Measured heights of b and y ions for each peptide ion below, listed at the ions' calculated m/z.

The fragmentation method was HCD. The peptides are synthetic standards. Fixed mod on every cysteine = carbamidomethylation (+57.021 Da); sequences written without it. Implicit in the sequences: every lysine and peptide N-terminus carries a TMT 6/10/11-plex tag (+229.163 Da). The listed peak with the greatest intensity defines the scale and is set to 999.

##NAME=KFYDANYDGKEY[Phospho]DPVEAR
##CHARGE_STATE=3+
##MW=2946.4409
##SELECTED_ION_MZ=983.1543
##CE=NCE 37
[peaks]
175.119 : 160 "y1"
246.156 : 310 "y2"
375.199 : 70 "y3"
506.797 : 90 "b4^2+"
571.320 : 999 "y5"
587.428 : 90 "b1"
599.337 : 40 "b6^2+"
680.869 : 10 "b7^2+"
734.497 : 30 "b2"
736.853 : 160 "y10^2+"
738.382 : 40 "b8^2+"
897.560 : 20 "b3"
929.376 : 10 "y7"
945.522 : 30 "b10^2+"
968.438 : 50 "y14^2+"
1010.043 : 20 "b11^2+"
1012.587 : 170 "b4"
1083.624 : 20 "b5"
1189.071 : 110 "b13^2+"
1197.667 : 20 "b6"
1351.653 : 10 "b16^2+"
1360.730 : 20 "b7"
1387.172 : 10 "b17^2+"
1472.698 : 20 "y10"
1475.757 : 90 "b8"
$$$$

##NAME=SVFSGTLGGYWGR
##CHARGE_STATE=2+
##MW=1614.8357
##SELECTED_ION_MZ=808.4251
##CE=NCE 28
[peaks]
175.119 : 400 "y1"
232.140 : 120 "y2"
317.202 : 809 "b1"
416.271 : 999 "b2"
418.220 : 140 "y3"
563.339 : 599 "b3"
638.305 : 90 "y5"
650.371 : 320 "b4"
695.326 : 280 "y6"
707.393 : 130 "b5"
909.458 : 100 "y8"
921.524 : 260 "b7"
966.479 : 250 "y9"
978.546 : 140 "b8"
1035.567 : 280 "b9"
1053.511 : 420 "y10"
1198.631 : 300 "b10"
1200.580 : 519 "y11"
1299.648 : 230 "y12"
1384.710 : 90 "b11"
1441.731 : 100 "b12"
$$$$

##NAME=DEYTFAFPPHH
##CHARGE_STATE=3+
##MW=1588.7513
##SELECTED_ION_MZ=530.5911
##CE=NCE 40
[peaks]
156.077 : 999 "y1"
244.124 : 100 "y4^2+"
293.136 : 130 "y2"
345.197 : 350 "b1"
390.188 : 140 "y3"
474.240 : 300 "b2"
487.241 : 350 "y4"
634.310 : 90 "y5"
637.303 : 250 "b3"
738.351 : 360 "b4"
885.419 : 160 "b5"
956.456 : 80 "b6"
$$$$

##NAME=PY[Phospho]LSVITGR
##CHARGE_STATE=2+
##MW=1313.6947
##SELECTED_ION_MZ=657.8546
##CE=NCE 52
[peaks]
175.119 : 999 "y1"
232.140 : 350 "y2"
327.223 : 70 "b1"
333.188 : 330 "y3"
446.272 : 170 "y4"
545.341 : 80 "y5"
570.253 : 559 "b2"
632.373 : 140 "y6"
683.337 : 270 "b3"
745.457 : 50 "y7"
770.369 : 230 "b4"
869.437 : 50 "b5"
$$$$